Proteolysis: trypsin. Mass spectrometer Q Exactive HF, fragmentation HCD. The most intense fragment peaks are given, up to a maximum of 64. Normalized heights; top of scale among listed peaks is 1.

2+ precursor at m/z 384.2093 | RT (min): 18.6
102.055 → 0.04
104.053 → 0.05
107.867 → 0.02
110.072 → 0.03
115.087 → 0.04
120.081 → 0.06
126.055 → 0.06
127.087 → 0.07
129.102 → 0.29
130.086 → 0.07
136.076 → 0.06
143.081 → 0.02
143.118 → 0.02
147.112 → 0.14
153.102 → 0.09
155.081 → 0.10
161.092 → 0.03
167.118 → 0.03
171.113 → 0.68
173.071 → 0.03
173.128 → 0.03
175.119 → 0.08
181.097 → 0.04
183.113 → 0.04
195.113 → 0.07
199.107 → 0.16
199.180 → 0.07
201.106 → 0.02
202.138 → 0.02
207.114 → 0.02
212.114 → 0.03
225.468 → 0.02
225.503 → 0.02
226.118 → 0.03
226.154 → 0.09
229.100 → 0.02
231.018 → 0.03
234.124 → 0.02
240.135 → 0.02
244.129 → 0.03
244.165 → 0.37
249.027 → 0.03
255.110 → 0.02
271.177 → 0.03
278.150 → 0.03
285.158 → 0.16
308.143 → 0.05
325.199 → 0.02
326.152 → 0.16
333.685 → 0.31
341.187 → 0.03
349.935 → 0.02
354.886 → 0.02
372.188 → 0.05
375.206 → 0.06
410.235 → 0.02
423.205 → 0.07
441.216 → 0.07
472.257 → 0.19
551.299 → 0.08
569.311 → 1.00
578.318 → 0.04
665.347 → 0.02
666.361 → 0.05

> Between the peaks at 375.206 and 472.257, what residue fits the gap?
A difference of 97.051 is observed; it matches proline (P), residue mass 97.053.

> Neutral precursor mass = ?
From (m/z − 1.00728) × 2 we get 766.404 Da.

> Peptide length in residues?
7 residues in total.

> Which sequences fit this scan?
TPPPMPK
Confidence: 0.99

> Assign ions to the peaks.
| m/z | ion |
|---|---|
| 569.311 | y5 |
| 171.113 | a2 |
| 244.165 | y2 |
| 333.685 | y6^2+ |
| 129.102 | y1-H2O |
| 472.257 | y4 |
| 326.152 | internal PPM |
| 199.107 | b2 |
| 285.158 | y5^2+ |
| 147.112 | y1 |
| 226.154 | y2-H2O |
| 130.086 | y1-NH3 |
| 423.205 | internal PPPM |
| 195.113 | internal PP |
| 375.206 | y3 |
| 104.053 | M immonium |
| 666.361 | y6 |
| 181.097 | b2-H2O |
| 278.150 | b3-H2O |
| 167.118 | internal PP-CO |
| 229.100 | internal PM |
| 201.106 | internal PM-CO |

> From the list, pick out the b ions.
b2.

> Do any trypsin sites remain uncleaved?
Count: 0.